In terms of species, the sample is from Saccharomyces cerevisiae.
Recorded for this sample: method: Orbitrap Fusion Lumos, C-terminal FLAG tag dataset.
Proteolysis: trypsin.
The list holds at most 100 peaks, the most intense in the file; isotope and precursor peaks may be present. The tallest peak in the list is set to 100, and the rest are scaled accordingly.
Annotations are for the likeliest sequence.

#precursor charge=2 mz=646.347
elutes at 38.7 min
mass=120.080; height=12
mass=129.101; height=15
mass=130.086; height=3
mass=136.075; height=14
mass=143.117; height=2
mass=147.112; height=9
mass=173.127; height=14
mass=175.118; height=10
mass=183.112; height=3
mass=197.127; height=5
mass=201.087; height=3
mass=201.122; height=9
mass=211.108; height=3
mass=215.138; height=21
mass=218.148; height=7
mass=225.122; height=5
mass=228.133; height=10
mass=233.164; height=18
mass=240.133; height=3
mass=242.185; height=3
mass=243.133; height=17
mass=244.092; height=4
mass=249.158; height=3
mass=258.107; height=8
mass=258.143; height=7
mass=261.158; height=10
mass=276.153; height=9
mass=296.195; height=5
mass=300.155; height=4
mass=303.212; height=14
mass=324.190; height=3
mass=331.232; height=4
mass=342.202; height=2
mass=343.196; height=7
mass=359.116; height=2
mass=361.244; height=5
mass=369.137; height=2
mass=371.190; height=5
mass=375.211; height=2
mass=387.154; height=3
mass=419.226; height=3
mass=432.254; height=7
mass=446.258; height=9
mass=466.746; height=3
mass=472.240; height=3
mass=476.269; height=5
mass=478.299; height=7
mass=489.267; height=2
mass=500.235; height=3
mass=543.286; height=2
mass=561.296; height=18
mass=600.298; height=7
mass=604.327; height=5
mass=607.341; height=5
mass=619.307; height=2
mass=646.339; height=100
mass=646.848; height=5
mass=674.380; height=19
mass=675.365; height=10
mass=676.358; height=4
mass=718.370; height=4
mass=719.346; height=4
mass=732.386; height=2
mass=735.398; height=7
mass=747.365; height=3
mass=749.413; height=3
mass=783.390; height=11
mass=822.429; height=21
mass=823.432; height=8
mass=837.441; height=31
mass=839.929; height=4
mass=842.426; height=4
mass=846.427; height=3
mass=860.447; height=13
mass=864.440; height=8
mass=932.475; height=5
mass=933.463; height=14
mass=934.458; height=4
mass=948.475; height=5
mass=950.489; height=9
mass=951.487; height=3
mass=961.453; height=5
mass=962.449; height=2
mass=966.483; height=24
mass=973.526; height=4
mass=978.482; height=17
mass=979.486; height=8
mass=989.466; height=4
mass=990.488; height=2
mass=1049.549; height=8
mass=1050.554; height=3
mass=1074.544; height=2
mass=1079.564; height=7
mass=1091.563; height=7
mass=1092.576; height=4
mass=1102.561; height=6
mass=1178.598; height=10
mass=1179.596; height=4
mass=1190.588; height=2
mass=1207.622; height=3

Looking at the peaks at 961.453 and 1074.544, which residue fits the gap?
The observed gap, 113.091, agrees with the residue mass of leucine or isoleucine (L/I), 113.084.

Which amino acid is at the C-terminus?
Lysine, K.

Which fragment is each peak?
147.112 = y1, 218.148 = y2, 331.232 = y3, 478.299 = y4, 607.341 = y5, 735.398 = y6, 864.440 = y7, 978.482 = y8, 1091.563 = y9, 1178.598 = y10, 201.122 = b2, 961.453 = b8, 1074.544 = b9, 129.101 = y1-H2O, 130.086 = y1-NH3, 718.370 = y6-NH3, 846.427 = y7-H2O, 183.112 = b2-H2O, 296.195 = b3-H2O, 173.127 = a2, 933.463 = a8, 646.339 = precursor 2+, 120.080 = imm F, 934.458 = a8 isotope, 962.449 = b8 isotope, 979.486 = y8 isotope, 1179.596 = y10 isotope

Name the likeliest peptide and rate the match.
1. LSLNEQEFLAK (prob. 0.99)
Further peaks fit a co-eluting peptide: ELVQFAQDTLK/2 at m/z 646.35, with 243.133 = b2, 342.202 = b3, 361.244 = y3, 476.269 = y4, 604.327 = y5, 675.365 = y6, 822.429 = y7, 950.489 = y8, 1049.549 = y9